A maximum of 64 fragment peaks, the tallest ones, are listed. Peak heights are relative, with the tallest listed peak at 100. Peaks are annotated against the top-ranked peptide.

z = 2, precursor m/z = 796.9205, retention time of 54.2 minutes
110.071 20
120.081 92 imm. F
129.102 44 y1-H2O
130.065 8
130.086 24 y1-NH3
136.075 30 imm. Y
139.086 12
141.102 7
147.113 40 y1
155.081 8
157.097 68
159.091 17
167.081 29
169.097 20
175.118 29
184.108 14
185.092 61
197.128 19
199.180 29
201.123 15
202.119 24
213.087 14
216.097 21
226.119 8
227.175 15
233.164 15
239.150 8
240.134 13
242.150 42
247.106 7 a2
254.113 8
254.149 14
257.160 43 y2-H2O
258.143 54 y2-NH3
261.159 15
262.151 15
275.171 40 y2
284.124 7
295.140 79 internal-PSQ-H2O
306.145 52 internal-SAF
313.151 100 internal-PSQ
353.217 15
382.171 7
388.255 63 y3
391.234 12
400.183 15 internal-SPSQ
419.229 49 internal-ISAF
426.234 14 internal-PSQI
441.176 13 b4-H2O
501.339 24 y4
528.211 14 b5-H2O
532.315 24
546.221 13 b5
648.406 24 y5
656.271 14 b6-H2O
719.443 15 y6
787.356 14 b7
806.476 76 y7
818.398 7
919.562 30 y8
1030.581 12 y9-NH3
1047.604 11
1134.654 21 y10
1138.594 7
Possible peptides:
1. [Gln->pyro-Glu]-QYSPSQISAFILQK (99%)
PTMs: cyclisation to pyroglutamate on the N-terminus
Elemental formula: C74H113N17O22
Calculated monoisotopic mass: 1591.8246 Da
Precursor mass error: +1.2 ppm
Bond coverage: 10 of 13

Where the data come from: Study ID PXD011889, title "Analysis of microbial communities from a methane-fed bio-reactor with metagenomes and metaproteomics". The digestion used trypsin. Instrument: Q Exactive Plus (fragmentation by HCD).